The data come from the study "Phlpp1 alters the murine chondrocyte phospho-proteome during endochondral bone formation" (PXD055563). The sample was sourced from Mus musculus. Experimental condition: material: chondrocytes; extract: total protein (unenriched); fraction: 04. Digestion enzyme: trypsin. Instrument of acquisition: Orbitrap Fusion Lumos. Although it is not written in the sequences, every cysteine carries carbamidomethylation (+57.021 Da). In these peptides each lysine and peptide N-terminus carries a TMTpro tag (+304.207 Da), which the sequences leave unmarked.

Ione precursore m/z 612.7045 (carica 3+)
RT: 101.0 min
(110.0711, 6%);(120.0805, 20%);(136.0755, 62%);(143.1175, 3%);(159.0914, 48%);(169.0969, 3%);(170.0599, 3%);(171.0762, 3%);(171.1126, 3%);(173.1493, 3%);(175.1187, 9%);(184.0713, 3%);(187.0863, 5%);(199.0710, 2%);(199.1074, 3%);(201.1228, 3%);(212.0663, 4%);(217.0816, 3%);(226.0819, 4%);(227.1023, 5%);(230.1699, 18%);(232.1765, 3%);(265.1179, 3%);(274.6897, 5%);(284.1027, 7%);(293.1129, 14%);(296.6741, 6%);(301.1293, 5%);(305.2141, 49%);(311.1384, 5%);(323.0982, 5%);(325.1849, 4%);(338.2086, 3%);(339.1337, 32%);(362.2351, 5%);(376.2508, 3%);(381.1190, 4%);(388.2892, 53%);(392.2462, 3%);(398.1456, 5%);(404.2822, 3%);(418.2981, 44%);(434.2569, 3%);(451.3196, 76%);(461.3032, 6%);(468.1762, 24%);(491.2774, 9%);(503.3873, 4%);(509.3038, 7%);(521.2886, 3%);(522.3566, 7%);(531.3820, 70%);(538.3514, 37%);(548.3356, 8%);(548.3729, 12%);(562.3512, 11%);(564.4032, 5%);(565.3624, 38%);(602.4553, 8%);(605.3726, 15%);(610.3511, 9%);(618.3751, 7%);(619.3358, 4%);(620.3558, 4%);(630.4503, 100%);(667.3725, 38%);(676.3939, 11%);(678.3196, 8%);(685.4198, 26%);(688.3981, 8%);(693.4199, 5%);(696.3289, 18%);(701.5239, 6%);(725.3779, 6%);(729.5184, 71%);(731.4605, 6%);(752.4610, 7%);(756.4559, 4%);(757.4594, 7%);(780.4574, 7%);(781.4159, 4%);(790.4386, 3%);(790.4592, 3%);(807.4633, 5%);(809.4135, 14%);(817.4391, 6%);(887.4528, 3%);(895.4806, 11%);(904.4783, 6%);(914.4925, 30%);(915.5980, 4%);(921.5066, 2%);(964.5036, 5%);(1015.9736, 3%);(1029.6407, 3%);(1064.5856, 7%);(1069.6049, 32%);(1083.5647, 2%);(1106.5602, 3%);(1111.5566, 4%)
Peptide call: LLVVWNNQNK (0.99)
Chemical formula: C72[13C]14H140N18[15N]4O21 | Monoisotopic mass: 1835.0914 Da | Precursor mass error: +0.1 ppm | Intensity explained: 43% | Bond coverage: 9 of 9 | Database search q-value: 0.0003 | Protein's organism: Mus musculus | Stretches of unproven order: none
Matched peaks: y1 at 451.3196, y2 at 565.3624, y3 at 693.4199, y4 at 807.4633, y5 at 921.5066, b1 at 418.2981, b2 at 531.3820, b3 at 630.4503, b4 at 729.5184, b5 at 915.5980, b6 at 1029.6407, y2-NH3 at 548.3356, y3-NH3 at 676.3939, y4-NH3 at 790.4386, y5-NH3 at 904.4783, a2 at 503.3873, a3 at 602.4553, a4 at 701.5239, Imm-W at 159.0914, tag ion at 305.2141